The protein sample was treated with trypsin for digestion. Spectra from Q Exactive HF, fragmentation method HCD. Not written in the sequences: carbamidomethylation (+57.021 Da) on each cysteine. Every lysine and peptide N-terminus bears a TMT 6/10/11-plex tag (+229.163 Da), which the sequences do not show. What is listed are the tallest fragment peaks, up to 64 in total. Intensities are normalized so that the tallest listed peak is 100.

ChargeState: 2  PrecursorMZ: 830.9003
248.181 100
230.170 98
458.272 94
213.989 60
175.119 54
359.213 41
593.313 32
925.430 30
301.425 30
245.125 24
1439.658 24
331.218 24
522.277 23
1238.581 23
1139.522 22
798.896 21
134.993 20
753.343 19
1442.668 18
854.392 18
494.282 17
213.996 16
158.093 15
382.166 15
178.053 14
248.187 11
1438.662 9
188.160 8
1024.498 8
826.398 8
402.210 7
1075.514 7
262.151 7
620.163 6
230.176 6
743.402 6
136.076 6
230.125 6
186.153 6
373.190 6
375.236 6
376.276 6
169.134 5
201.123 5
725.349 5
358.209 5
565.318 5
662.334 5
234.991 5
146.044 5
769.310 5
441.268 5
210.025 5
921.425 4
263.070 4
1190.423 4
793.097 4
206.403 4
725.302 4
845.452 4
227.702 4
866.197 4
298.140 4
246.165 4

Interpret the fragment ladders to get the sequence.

Taking the precursor at m/z 830.9003 with its charge of 2+, we get a neutral mass of 1659.786 Da.

In the y series, reading runs from the C-terminus and begins at water plus a proton (19.018):
y1 175.119: +156.101 = R
y2 262.151: +87.032 = S
y3 375.236: +113.085 = L/I
Whole peptide (MH+) minus the last y ion: 1285.56 = an unresolved gap

From a start of one proton (1.007), the b ions read from the N-terminal end:
b1 359.213: +358.206 = E with the terminal +229.16
b2 522.277: +163.064 = Y
b3 593.313: +71.036 = A
b4 753.343: +160.030 = C(+57.02)
b5 854.392: +101.049 = T
b6 925.430: +71.038 = A
b7 1024.498: +99.068 = V
b8 1139.522: +115.024 = D

Joining the ladders at b 1139.522 and y 375.236: 147.04 = M(+15.99)

matched_peptide = EYACTAVDM[+15.9949]ISR; calculated_mass = 1659.780 Da. Caveat: nothing in these steps tells L from I.

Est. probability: 99%
Peak identities: 136.076 -> imm Y | 158.093 -> y1-NH3 | 175.119 -> y1 | 230.170 -> cleaved tag | 245.125 -> y2-NH3 | 262.151 -> y2 | 331.218 -> a1 | 358.209 -> y3-NH3 | 359.213 -> b1 | 375.236 -> y3 | 458.272 -> y4-CH4SO | 494.282 -> a2 | 522.277 -> b2 | 565.318 -> a3 | 593.313 -> b3 | 725.349 -> a4 | 743.402 -> y7-CH4SO | 753.343 -> b4 | 798.896 -> prec-CH4SO^2+ | 826.398 -> a5 | 854.392 -> b5 | 925.430 -> b6 | 1024.498 -> b7 | 1075.514 -> y10-CH4SO | 1139.522 -> b8 | 1238.581 -> y11-CH4SO